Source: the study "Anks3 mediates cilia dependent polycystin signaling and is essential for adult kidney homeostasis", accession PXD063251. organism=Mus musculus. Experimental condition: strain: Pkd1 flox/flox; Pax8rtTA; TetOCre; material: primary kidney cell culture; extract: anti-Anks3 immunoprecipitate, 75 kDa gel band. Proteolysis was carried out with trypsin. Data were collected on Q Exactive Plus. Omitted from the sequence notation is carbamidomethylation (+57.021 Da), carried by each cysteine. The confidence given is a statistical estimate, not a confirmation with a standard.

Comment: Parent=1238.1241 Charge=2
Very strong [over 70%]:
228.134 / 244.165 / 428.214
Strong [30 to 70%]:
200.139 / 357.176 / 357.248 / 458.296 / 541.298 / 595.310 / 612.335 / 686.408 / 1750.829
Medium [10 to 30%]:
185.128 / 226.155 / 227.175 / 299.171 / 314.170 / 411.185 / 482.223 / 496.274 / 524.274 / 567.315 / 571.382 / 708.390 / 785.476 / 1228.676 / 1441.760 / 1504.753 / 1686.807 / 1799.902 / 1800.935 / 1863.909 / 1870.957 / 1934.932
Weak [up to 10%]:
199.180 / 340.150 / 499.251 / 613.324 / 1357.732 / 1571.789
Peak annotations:
244.17 y2
357.25 y3
458.30 y4
571.38 y5
686.41 y6
785.48 y7
1228.68 y11
1357.73 y12
1504.75 y13
1750.83 y15
1863.91 y16
1934.93 y17
228.13 b2
357.18 b3
428.21 b4
541.30 b5
612.34 b6
226.16 y2-H2O
1571.79 y14-CH4SO
1799.90 y16-CH4SO
340.15 b3-NH3
411.19 b4-NH3
524.27 b5-NH3
595.31 b6-NH3
708.39 b7-NH3
200.14 a2
185.13 int. AL
314.17 int. LEA
Candidate: NLEALALDMM[Oxidation]ESEQVVDLTLPK
Reliability: fairly high
Mods: oxidation on M10
Elemental formula: C106H179N25O38S2
Theoretical neutral mass: 2474.2284 Da
Error: +2.1 ppm
Matched intensity: 85%
Cleavages seen: 15 of 21
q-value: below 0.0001
Protein match: X-ray repair cross-complementing protein 6 (Xrcc6, P23475)
Location: 487-508
Species: Mus musculus
Precursor neutral mass: 2474.234 Da
Order not fixed by the main ion series: N1-L2, D8-M9, S12-V15, P21-K22